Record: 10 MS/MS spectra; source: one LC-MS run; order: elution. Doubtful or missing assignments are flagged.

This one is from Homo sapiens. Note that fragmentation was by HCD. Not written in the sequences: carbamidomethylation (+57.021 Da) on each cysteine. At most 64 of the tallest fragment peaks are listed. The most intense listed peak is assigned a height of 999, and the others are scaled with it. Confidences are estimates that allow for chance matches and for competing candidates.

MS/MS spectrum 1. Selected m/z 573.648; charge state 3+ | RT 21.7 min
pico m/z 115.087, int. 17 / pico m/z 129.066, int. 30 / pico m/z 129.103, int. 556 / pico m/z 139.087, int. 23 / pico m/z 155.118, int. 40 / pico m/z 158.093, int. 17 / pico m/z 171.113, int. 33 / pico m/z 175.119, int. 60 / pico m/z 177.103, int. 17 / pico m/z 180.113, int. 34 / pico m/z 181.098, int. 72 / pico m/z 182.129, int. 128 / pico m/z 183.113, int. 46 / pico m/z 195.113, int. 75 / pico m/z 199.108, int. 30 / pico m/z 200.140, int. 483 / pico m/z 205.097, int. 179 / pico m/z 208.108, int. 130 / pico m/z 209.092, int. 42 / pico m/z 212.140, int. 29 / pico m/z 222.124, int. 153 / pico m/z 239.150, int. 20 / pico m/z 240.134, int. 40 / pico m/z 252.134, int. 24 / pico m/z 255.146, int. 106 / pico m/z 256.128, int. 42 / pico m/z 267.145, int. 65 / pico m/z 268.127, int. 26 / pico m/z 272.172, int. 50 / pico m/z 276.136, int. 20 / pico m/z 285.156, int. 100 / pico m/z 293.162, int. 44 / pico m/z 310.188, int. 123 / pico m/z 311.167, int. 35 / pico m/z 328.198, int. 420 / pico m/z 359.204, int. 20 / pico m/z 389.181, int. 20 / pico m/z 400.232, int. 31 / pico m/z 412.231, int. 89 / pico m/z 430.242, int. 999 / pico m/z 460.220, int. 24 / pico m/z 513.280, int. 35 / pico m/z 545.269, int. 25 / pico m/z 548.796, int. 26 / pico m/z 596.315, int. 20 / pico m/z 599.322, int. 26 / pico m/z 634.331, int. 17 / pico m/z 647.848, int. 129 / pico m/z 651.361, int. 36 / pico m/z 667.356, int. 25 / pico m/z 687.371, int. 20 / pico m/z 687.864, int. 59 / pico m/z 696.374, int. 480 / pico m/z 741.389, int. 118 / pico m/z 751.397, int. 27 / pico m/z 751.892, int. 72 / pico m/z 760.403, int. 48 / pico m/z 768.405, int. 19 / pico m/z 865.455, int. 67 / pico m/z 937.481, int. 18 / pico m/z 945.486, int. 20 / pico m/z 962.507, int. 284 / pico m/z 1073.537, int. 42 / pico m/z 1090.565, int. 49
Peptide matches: {"AKQPPTAAGRPVDASPR": "confident, 99%"}
Intensity explained: 63%; Neutral mass: 1717.922 Da
Labelled peaks: 430.242: y4 | 200.140: b2 | 696.374: y14²⁺ | 328.198: b3 | 647.848: y13²⁺ | 182.129: b2-H2O | 310.188: b3-H2O | 741.389: y7 | 255.146: y2-NH3 | 412.231: y4-H2O | 195.113: internal PP | 181.098: internal PT-H2O | 751.892: y15-NH3²⁺ | 175.119: y1 | 687.864: y14-NH3²⁺ | 272.172: y2 | 760.403: y15²⁺ | 183.113: b2-NH3 | 256.128: internal ASP | 513.280: y10²⁺ | 171.113: internal PT-CO | 129.066: internal AG | 199.108: internal PT | 751.397: y15-H2O²⁺ | 599.322: y12²⁺ | 548.796: y11²⁺ | 545.269: y5 | 359.204: y3 | 687.371: y14-H2O²⁺ | 937.481: y9-NH3 | 158.093: y1-NH3

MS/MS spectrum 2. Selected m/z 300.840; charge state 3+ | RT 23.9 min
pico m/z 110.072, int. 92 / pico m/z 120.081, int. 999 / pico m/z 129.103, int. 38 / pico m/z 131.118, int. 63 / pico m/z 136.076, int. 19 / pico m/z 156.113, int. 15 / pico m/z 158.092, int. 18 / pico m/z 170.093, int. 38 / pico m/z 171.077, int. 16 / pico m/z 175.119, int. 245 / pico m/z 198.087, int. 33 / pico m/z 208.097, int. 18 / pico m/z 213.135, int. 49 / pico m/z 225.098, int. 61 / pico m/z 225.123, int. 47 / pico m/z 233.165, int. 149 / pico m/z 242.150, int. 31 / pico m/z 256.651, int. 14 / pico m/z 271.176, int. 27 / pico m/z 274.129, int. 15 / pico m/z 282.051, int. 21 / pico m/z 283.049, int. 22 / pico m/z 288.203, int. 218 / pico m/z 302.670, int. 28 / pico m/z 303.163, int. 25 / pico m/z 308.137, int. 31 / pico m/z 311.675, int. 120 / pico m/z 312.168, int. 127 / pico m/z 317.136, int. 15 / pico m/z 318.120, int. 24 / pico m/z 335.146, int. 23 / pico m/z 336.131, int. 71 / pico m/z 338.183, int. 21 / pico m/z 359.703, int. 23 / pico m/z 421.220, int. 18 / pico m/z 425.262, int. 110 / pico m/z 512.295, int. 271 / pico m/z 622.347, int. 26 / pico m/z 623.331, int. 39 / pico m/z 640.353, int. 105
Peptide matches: {"FIQSHIR": "possible, 50%", "FIQSHLR": "possible, 50%"}
Neutral mass: 899.498 Da
Labelled peaks (best match): 120.081: F immonium | 512.295: y4 | 175.119: y1 | 288.203: y2 | 233.165: a2 | 312.168: y5-NH3²⁺ | 311.675: y5-H2O²⁺ | 425.262: y3 | 640.353: y5 | 110.072: H immonium | 225.098: internal SH | 213.135: y3²⁺ | 623.331: y5-NH3 | 242.150: internal IQ | 271.176: y2-NH3 | 622.347: y5-H2O | 338.183: internal SHI | 158.092: y1-NH3 | 256.651: y4²⁺

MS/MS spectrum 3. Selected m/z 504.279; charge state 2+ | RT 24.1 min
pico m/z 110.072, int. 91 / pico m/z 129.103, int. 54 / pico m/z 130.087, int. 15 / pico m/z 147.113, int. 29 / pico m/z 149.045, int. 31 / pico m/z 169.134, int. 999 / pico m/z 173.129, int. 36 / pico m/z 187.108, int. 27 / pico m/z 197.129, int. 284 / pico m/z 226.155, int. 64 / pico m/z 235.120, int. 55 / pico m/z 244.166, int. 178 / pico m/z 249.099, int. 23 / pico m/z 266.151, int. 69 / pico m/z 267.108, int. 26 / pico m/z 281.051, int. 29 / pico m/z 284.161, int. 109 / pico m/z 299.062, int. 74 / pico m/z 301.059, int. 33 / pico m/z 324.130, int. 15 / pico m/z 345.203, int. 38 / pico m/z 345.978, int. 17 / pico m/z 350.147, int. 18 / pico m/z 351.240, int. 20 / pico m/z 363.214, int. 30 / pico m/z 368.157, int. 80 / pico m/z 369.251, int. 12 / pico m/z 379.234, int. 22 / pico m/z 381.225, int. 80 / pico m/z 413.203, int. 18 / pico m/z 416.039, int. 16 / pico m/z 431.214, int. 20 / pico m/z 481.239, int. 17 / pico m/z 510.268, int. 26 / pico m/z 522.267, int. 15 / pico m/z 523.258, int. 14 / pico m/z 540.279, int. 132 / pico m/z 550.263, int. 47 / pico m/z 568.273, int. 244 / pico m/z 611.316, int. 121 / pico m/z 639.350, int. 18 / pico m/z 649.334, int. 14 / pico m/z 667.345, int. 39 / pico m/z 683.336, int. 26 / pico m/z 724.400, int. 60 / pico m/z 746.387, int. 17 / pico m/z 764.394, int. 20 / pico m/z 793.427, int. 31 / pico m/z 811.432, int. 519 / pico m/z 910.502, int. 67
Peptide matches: {"PVSITEHPK": "confident, 99%"}
Intensity explained: 78%; Neutral mass: 1006.543 Da
Labelled peaks: 169.134: a2 | 811.432: y7 | 197.129: b2 | 244.166: y2 | 611.316: y5 | 284.161: b3 | 110.072: H immonium | 368.157: internal TEH | 381.225: y3 | 266.151: b3-H2O | 910.502: y8 | 226.155: y2-H2O | 724.400: y6 | 235.120: internal HP | 129.103: y1-H2O | 793.427: y7-H2O | 363.214: y3-H2O | 147.113: y1 | 187.108: internal VS | 267.108: internal EH | 510.268: y4 | 249.099: internal EH-H2O | 379.234: b4-H2O | 431.214: internal SITE | 764.394: b7 | 350.147: internal TEH-H2O | 481.239: internal ITEH | 746.387: b7-H2O | 130.087: y1-NH3

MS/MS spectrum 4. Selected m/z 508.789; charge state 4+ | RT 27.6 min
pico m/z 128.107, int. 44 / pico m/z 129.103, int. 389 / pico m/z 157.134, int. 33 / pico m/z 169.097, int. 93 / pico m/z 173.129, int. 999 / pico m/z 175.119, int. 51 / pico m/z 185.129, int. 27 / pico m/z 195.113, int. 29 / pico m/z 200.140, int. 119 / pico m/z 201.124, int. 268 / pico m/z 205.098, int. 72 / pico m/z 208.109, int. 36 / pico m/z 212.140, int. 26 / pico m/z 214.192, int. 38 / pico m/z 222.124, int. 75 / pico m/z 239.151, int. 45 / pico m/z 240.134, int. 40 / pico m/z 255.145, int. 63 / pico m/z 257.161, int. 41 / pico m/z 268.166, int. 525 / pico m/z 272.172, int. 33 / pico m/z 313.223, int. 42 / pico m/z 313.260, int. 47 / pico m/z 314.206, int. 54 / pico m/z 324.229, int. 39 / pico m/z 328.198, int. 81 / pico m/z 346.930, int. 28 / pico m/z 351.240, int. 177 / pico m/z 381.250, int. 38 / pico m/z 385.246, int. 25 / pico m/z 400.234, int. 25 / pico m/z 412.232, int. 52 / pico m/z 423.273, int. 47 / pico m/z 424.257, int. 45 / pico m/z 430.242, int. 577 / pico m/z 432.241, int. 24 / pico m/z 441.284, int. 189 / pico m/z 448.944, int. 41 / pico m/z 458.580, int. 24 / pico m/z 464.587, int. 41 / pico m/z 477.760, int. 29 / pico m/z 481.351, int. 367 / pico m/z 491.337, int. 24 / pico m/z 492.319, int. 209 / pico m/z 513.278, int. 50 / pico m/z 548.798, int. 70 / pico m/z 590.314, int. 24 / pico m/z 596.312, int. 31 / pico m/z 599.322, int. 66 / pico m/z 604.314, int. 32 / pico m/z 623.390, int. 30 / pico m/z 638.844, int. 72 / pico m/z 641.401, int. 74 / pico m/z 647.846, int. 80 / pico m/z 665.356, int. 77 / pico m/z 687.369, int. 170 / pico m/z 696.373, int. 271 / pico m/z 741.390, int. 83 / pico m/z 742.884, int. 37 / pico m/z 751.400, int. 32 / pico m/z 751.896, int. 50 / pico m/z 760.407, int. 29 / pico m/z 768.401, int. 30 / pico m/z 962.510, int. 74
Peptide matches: {"SLLAKQPPTAAGRPVDASPR": "confident, 99%"}
Intensity explained: 58%; Neutral mass: 2031.127 Da
Labelled peaks: 173.129: a2 | 430.242: y4 | 696.373: y14²⁺ | 201.124: b2 | 441.284: internal LAKQ | 687.369: y14-H2O²⁺ | 200.140: internal AK | 741.390: y7 | 328.198: internal AKQ | 647.846: y13²⁺ | 641.401: b6 | 638.844: y13-H2O²⁺ | 548.798: y11²⁺ | 599.322: y12²⁺ | 255.145: y2-NH3 | 314.206: b3 | 412.232: y4-H2O | 175.119: y1 | 513.278: y10²⁺ | 751.896: y15-NH3²⁺ | 313.223: internal LAK | 464.587: y14³⁺ | 257.161: internal KQ | 272.172: y2 | 157.134: internal LA-CO | 751.400: y15-H2O²⁺ | 623.390: b6-H2O | 477.760: y9²⁺ | 195.113: internal PP | 760.407: y15²⁺ | 185.129: internal LA | 385.246: b4 | 590.314: y12-H2O²⁺

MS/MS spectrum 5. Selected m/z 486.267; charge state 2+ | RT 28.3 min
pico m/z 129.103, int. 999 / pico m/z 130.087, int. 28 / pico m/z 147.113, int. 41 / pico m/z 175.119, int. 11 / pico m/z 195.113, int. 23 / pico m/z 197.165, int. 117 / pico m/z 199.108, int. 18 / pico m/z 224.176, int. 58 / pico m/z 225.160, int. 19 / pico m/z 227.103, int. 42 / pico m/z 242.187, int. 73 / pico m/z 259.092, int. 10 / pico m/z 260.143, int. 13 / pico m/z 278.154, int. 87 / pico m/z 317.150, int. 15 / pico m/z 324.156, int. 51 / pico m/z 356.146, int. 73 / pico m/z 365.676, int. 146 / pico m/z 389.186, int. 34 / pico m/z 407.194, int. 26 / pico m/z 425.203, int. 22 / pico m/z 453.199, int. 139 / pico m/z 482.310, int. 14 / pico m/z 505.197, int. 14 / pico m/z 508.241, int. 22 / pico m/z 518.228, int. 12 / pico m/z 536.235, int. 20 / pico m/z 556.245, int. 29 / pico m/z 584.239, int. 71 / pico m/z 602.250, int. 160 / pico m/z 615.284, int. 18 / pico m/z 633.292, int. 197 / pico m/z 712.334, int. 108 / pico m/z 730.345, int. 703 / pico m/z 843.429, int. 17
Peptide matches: {"KIPPEEMK": "confident, 99%"}
Intensity explained: 89%; Neutral mass: 970.519 Da
Labelled peaks: 129.103: y1-H2O | 730.345: y6 | 633.292: y5 | 365.676: y6²⁺ | 453.199: internal PPEE | 712.334: y6-H2O | 278.154: y2 | 356.146: internal PEE | 242.187: b2 | 584.239: internal PPEEM | 224.176: b2-H2O | 324.156: internal PPE | 227.103: internal PE | 147.113: y1 | 389.186: y3-H2O | 130.087: y1-NH3 | 407.194: y3 | 195.113: internal PP | 536.235: y4 | 225.160: b2-NH3 | 615.284: y5-H2O | 199.108: internal PE-CO | 843.429: y7 | 317.150: y5²⁺ | 260.143: y2-H2O | 518.228: y4-H2O | 259.092: internal EE

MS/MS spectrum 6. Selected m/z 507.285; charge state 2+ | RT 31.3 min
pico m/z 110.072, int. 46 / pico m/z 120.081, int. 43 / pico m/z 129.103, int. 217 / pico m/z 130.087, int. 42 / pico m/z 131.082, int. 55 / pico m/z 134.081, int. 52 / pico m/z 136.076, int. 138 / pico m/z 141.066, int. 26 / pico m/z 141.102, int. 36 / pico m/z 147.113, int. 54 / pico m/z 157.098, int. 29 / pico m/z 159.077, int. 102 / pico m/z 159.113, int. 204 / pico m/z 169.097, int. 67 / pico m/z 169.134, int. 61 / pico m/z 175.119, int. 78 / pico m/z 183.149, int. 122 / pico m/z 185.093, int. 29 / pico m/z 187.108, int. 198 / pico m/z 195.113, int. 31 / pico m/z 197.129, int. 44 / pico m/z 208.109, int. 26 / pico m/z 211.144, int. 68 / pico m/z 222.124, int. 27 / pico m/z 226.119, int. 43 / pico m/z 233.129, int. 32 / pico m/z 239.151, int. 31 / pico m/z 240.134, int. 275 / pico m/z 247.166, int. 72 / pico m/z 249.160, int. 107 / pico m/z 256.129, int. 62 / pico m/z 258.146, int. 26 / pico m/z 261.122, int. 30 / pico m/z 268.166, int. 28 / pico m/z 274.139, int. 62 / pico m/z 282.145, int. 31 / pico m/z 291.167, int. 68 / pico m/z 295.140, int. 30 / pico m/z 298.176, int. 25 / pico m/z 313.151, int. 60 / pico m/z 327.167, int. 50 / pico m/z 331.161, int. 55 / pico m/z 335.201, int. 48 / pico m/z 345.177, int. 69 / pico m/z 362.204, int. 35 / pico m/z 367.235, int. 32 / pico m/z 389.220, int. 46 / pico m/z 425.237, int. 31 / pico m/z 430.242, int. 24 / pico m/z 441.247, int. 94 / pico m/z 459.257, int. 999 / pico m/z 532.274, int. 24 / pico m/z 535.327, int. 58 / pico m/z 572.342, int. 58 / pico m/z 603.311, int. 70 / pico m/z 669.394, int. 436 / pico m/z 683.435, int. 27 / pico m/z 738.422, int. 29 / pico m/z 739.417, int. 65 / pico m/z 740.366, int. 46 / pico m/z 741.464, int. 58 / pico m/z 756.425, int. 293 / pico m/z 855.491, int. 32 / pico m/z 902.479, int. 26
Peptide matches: {"ASVSPIPAGSK": "confident, 99%"}
Intensity explained: 72%; Neutral mass: 1012.555 Da
Labelled peaks: 459.257: y5 | 669.394: y7 | 756.425: y8 | 240.134: b3-H2O | 129.103: y1-H2O | 159.113: internal SV-CO | 187.108: internal SV | 183.149: internal PI-CO | 159.077: b2 | 441.247: y5-H2O | 345.177: b4 | 211.144: internal PI | 291.167: y3 | 169.097: internal PA | 274.139: y3-NH3 | 313.151: internal PAGS | 572.342: y6 | 131.082: a2 | 147.113: y1 | 327.167: b4-H2O | 335.201: y7²⁺ | 226.119: internal PAG | 130.087: y1-NH3 | 141.102: internal PA-CO | 362.204: y4 | 855.491: y9 | 185.093: internal SP | 157.098: internal SP-CO | 738.422: y8-H2O | 258.146: b3 | 141.066: b2-H2O | 298.176: internal SPI

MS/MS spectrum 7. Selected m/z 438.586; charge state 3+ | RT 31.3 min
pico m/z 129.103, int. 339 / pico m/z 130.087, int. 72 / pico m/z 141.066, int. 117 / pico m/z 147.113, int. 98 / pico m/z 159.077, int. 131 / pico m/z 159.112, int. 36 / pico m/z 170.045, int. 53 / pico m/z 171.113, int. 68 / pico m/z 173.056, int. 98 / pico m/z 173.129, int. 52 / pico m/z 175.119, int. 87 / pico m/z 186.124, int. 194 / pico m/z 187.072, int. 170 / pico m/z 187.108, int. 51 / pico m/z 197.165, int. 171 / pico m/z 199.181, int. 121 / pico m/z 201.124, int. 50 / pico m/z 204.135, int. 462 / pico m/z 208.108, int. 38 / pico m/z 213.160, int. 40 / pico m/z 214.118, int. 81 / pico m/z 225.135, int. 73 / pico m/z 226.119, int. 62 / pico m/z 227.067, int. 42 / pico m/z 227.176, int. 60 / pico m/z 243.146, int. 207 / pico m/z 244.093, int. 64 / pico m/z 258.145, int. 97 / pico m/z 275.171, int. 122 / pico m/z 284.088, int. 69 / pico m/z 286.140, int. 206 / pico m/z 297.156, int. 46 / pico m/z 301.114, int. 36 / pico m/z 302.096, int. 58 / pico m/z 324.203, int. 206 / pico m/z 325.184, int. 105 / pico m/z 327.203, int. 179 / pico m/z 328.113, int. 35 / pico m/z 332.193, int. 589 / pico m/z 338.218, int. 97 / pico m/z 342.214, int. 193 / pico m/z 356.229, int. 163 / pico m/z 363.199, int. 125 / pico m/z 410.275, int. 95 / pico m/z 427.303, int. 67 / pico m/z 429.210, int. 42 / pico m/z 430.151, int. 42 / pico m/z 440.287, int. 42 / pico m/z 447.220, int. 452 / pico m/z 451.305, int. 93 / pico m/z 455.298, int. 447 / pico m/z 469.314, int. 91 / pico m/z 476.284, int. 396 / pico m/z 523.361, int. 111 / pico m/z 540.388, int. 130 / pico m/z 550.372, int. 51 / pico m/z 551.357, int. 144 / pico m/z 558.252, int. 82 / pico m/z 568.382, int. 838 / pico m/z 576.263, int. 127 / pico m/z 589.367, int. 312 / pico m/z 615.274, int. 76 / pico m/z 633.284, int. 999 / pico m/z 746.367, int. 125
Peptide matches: {"KNVLLLGEDGAGK": "confident, 99%"}
Intensity explained: 76%; Neutral mass: 1312.736 Da
Labelled peaks: 633.284: y7 | 568.382: b5 | 332.193: y4 | 204.135: y2 | 447.220: y5 | 455.298: b4 | 129.103: y1-H2O | 243.146: b2 | 324.203: b3-H2O | 186.124: y2-H2O | 342.214: b3 | 327.203: internal NVL | 187.072: internal GE | 551.357: b5-NH3 | 159.077: internal GE-CO | 540.388: a5 | 576.263: y6 | 746.367: y8 | 275.171: y3 | 199.181: internal LL-CO | 325.184: b3-NH3 | 173.056: internal DG | 147.113: y1 | 258.145: y3-NH3 | 558.252: y6-H2O | 214.118: internal NV | 615.274: y7-H2O | 225.135: b2-H2O | 130.087: y1-NH3 | 284.088: internal GED-H2O | 171.113: internal LG | 427.303: a4 | 244.093: internal DGA | 226.119: b2-NH3 | 227.176: internal LL | 302.096: internal GED | 550.372: b5-H2O | 187.108: y2-NH3 | 440.287: internal NVLL | 429.210: y5-H2O | 213.160: internal VL | 301.114: internal DGAG

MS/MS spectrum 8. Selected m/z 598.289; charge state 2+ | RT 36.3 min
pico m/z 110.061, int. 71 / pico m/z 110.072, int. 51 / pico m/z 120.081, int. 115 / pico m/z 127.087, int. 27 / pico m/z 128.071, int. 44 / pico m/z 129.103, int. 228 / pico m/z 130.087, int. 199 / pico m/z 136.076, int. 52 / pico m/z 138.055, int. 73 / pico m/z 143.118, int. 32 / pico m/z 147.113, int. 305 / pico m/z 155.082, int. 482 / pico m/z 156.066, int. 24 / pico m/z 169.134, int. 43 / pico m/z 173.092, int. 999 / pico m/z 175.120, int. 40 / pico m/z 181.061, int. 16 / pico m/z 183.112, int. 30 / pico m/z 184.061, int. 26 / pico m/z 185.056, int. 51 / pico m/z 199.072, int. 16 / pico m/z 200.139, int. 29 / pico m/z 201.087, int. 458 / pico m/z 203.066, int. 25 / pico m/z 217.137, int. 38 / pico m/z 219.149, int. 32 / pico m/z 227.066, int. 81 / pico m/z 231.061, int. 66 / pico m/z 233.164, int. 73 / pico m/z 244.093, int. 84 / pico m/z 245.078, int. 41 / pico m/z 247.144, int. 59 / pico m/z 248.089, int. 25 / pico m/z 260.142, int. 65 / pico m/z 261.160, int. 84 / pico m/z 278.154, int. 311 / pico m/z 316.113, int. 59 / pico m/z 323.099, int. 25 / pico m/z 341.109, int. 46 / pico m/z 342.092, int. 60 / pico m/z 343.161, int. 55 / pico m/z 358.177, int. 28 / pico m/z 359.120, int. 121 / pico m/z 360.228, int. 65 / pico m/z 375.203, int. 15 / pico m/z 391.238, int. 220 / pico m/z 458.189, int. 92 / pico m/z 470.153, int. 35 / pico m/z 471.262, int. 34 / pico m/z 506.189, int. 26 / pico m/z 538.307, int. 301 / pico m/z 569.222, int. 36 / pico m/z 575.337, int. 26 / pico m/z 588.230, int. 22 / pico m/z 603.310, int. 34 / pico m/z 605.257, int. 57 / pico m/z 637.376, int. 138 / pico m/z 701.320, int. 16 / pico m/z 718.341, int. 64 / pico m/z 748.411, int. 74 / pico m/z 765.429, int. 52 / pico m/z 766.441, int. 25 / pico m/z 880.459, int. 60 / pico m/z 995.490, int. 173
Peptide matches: {"AEDDQVFLMK": "confident, 99%"}
Intensity explained: 73%; Neutral mass: 1194.563 Da
Labelled peaks: 173.092: a2 | 201.087: b2 | 278.154: y2 | 147.113: y1 | 538.307: y4 | 129.103: y1-H2O | 391.238: y3 | 130.087: y1-NH3 | 995.490: y8 | 637.376: y5 | 359.120: internal DDQ | 120.081: F immonium | 458.189: internal DDQV | 261.160: internal FL | 244.093: internal DQ | 227.066: internal ED-H2O | 748.411: y6-NH3 | 233.164: internal FL-CO | 231.061: internal DD | 260.142: y2-H2O | 360.228: internal VFL | 880.459: y7 | 247.144: internal VF | 316.113: b3 | 343.161: internal DQV | 765.429: y6 | 245.078: internal ED | 219.149: internal VF-CO | 203.066: internal DD-CO | 375.203: internal QVF

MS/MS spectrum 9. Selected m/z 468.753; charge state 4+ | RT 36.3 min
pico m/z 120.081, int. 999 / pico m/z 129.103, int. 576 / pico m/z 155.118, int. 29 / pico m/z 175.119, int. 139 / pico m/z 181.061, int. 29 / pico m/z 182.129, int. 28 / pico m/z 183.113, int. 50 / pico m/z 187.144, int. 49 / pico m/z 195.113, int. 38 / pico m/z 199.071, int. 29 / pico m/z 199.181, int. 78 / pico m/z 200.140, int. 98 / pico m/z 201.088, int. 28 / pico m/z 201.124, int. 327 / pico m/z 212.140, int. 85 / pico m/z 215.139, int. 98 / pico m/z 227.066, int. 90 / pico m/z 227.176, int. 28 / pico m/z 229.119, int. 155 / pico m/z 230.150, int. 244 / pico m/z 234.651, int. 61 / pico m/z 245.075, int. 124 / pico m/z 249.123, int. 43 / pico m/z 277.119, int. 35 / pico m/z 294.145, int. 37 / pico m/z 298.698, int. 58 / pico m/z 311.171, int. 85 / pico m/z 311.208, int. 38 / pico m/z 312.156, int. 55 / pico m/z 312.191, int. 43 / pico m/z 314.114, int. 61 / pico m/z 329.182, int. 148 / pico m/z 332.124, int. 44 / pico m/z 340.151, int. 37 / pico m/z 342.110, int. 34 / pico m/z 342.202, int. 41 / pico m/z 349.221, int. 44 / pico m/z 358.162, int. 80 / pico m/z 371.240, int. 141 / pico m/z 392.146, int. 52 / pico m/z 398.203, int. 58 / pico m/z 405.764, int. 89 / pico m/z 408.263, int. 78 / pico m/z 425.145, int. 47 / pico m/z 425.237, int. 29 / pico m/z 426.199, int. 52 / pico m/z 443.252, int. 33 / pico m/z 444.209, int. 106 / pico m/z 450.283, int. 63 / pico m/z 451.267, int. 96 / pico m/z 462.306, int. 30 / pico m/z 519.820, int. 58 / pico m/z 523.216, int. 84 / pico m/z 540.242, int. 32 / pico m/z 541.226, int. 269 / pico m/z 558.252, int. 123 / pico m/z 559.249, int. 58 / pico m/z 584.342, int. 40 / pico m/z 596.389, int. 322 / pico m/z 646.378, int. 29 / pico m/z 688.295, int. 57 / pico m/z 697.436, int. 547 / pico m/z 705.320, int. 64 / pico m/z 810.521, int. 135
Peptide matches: {"KAEDNFEDIITKPPVR": "confident, 99%"}
Intensity explained: 81%; Neutral mass: 1870.983 Da
Labelled peaks: 120.081: F immonium | 697.436: y6 | 201.124: internal DI-CO | 596.389: y5 | 541.226: b5-NH3 | 230.150: internal TK | 229.119: internal DI | 329.182: b3 | 371.240: y3 | 175.119: y1 | 810.521: y7 | 245.075: internal ED | 558.252: b5 | 444.209: b4 | 200.140: b2 | 215.139: internal IT | 451.267: y4-NH3 | 227.066: internal ED-H2O | 405.764: y7²⁺ | 311.171: b3-H2O | 212.140: internal TK-H2O | 358.162: internal EDI | 199.181: internal II-CO | 705.320: b6 | 450.283: y4-H2O | 234.651: y4²⁺ | 519.820: y9²⁺ | 298.698: y5²⁺ | 688.295: b6-NH3 | 312.156: b3-NH3 | 392.146: internal FED | 426.199: b4-H2O | 183.113: b2-NH3 | 187.144: internal IT-CO | 349.221: y6²⁺ | 249.123: internal FE-CO | 342.202: internal DII | 584.342: y10²⁺ | 195.113: internal PP | 340.151: internal EDI-H2O | 277.119: internal FE | 443.252: internal DIIT | 540.242: b5-H2O | 462.306: y8²⁺ | 182.129: b2-H2O | 227.176: internal II | 201.088: internal AE

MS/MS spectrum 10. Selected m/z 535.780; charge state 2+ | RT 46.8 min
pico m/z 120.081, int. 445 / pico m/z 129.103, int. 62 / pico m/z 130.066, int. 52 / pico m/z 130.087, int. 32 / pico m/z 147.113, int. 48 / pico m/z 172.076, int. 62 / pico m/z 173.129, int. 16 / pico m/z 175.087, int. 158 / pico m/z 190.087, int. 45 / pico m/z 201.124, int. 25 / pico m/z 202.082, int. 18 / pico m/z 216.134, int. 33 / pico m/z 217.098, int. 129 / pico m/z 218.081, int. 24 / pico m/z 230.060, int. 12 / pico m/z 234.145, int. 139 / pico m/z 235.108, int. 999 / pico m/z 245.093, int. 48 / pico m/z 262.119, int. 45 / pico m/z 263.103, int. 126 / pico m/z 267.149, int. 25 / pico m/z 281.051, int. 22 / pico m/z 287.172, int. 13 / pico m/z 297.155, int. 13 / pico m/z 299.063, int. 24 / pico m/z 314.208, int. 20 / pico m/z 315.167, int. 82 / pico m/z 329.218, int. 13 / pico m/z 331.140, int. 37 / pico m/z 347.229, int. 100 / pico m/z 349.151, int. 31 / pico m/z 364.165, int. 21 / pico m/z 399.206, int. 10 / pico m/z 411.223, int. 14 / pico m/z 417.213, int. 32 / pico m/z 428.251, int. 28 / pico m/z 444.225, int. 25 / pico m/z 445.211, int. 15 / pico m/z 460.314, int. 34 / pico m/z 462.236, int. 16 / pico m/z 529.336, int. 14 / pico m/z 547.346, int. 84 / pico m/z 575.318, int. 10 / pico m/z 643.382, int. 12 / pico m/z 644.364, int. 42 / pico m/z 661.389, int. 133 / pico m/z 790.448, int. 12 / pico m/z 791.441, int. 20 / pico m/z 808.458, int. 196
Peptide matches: {"N(deam)FFNSLLSK": "confident, 99%"}
Intensity explained: 80%; Neutral mass: 1069.545 Da
Labelled peaks: 235.108: a2 | 120.081: F immonium | 808.458: y7 | 234.145: y2 | 661.389: y6 | 263.103: b2 | 347.229: y3 | 547.346: y5 | 315.167: internal NSL | 129.103: y1-H2O | 245.093: b2-H2O | 147.113: y1 | 262.119: internal FN | 644.364: y6-NH3 | 331.140: internal FNS-H2O | 460.314: y4 | 216.134: y2-H2O | 130.087: y1-NH3 | 349.151: internal FNS | 428.251: internal NSLL | 201.124: internal SL | 314.208: internal SLL | 202.082: internal NS | 173.129: internal SL-CO | 462.236: internal FNSL | 529.336: y5-H2O | 297.155: internal NSL-H2O | 329.218: y3-H2O | 643.382: y6-H2O | 790.448: y7-H2O